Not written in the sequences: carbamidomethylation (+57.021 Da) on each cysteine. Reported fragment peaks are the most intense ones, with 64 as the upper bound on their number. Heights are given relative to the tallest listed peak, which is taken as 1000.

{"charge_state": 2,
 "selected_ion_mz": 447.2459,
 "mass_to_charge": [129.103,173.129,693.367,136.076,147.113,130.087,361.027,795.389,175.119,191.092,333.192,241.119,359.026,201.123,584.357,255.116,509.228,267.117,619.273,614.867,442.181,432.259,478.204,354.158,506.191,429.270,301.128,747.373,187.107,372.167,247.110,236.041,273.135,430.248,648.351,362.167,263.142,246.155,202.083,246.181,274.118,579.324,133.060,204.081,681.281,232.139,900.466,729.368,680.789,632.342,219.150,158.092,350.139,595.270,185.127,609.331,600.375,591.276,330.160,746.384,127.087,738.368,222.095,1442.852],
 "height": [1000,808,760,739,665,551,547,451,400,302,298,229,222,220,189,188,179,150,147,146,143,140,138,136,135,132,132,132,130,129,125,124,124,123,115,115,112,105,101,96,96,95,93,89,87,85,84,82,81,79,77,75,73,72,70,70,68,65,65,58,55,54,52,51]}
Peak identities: y1 at 175.12; y2 at 232.14; y4 at 432.26; y5 at 579.32; y6 at 693.37; b2 at 201.12; y1-NH3 at 158.09; a2 at 173.13
Peptide call: TVNFTVGR, 98%
PTMs: none | Share of listed intensity explained: 21% | Backbone bonds with an ion: 5 of 7 | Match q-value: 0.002 | Measured neutral mass: 892.477 Da

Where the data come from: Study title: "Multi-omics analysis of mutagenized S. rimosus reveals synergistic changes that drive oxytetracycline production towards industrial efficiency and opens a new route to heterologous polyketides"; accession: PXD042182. Organism of origin: Streptomyces rimosus subsp. rimosus. Recorded for this sample: material: cells. enzyme=trypsin. Instrument used: Q Exactive HF. These are deconvoluted peaks, so an ion of higher charge, the precursor included, can appear at its 1+ m/z.